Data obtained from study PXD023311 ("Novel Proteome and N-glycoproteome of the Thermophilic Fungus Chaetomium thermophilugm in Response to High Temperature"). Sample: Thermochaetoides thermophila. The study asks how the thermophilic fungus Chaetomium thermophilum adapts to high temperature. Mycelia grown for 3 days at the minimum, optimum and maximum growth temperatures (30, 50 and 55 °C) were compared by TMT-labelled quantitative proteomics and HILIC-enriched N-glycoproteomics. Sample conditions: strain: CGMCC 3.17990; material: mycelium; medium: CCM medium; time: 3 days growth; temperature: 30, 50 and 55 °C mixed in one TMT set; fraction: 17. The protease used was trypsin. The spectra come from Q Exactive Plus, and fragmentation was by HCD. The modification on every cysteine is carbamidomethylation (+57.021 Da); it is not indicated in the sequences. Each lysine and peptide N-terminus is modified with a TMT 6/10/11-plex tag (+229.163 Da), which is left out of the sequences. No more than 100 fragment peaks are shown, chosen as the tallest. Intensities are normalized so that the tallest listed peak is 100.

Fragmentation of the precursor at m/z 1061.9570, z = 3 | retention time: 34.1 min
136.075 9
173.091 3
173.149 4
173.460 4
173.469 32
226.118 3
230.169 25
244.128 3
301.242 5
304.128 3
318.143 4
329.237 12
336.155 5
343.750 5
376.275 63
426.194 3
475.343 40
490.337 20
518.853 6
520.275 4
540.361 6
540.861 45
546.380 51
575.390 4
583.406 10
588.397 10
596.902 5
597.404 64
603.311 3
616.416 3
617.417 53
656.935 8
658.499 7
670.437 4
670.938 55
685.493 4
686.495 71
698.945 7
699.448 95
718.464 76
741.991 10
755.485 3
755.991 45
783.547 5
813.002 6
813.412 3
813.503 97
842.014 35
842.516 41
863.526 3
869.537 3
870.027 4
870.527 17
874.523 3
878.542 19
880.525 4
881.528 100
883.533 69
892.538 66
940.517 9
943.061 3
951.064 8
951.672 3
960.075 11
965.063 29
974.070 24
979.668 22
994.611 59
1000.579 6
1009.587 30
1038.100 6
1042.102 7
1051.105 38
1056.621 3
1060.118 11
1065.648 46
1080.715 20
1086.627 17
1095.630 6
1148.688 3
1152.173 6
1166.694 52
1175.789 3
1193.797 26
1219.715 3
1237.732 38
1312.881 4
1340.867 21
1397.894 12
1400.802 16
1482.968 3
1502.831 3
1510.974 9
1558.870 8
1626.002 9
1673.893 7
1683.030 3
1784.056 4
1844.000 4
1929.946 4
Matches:
  VKPPVTLFGLDGTYATALYTAAVK [very high, 99%]
Modifications: only the fixed ones | Molecular formula: C142[13C]12H246N29[15N]3O39 | Theoretical neutral mass: 3182.8564 Da | Error: -2.3 ppm | From protein: ATP synthase subunit 5, mitochondrial (CTHT_0005850, G0RY90) | Position in protein: 36-59 | Protein's organism: Chaetomium thermophilum | Measured neutral mass: 3182.849 Da | Residues whose order the peaks leave open: P4-V5
Ion assignments: 136.075 (immonium Y); 173.091 (int. AT); 226.118 (int. ATA-H2O); 230.169 (tag ion); 244.128 (int. ATA); 301.242 (a1); 318.143 (int. TYA-H2O); 329.237 (b1); 336.155 (int. TYA); 343.750 (b2++); 376.275 (y1); 475.343 (y2); 490.337 (b5++); 540.861 (b6++); 546.380 (y3); 588.397 (b7-H2O++); 597.404 (b7++); 617.417 (y4); 658.499 (a2); 670.938 (b8++); 686.495 (b2); 699.448 (b9++); 718.464 (y5); 755.991 (b10++); 783.547 (b3); 813.503 (b11++); 842.014 (b12++); 842.516 (b12++ 13C); 881.528 (y6); 883.533 (b13-H2O++); 892.538 (b13++); 951.672 (a5); 965.063 (b14-H2O++); 974.070 (b14++); 979.668 (b5); 994.611 (y7); 1000.579 (b15-H2O++); 1009.587 (b15++); 1051.105 (b16-H2O++); 1060.118 (b16++); 1065.648 (y8); 1080.715 (b6); 1086.627 (b17-H2O++); 1095.630 (b17++); 1148.688 (y9-H2O); 1152.173 (b18++); 1166.694 (y9); 1175.789 (b7-H2O); 1193.797 (b7); 1219.715 (y10-H2O); 1237.732 (y10); 1312.881 (a8); 1340.867 (b8); 1397.894 (b9); 1400.802 (y11); 1510.974 (b10); 1558.870 (y13); 1626.002 (b11); 1673.893 (y14); 1683.030 (b12); 1784.056 (b13); 1844.000 (y16)